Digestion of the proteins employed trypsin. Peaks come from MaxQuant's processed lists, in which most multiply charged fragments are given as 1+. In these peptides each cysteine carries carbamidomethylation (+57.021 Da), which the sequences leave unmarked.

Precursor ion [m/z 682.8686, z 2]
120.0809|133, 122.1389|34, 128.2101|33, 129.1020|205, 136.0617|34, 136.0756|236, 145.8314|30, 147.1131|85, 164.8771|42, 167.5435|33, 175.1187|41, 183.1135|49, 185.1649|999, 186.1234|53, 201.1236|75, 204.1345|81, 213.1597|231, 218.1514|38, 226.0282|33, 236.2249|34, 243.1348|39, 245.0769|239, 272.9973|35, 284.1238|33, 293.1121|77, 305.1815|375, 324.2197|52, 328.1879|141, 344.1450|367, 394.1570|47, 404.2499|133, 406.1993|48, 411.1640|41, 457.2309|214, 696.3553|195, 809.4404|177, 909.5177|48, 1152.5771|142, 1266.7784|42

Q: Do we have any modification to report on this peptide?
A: No, there is none to report.

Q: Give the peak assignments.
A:
m/z 129.1020: y1-H2O
m/z 136.0756: imm Y
m/z 147.1131: y1
m/z 183.1135: internal-VT-H2O
m/z 185.1649: a2
m/z 186.1234: y2-H2O
m/z 201.1236: internal-VT
m/z 204.1345: y2
m/z 213.1597: b2
m/z 245.0769: internal-DE
m/z 293.1121: internal-YE
m/z 305.1815: y3
m/z 328.1879: b3
m/z 344.1450: internal-VDE
m/z 404.2499: y4
m/z 406.1993: internal-IYE
m/z 457.2309: b4
m/z 696.3553: y6
m/z 809.4404: y7
m/z 1152.5771: y10

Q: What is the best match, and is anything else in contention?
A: LVDEVIYEVTGK [confident]

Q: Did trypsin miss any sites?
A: None present.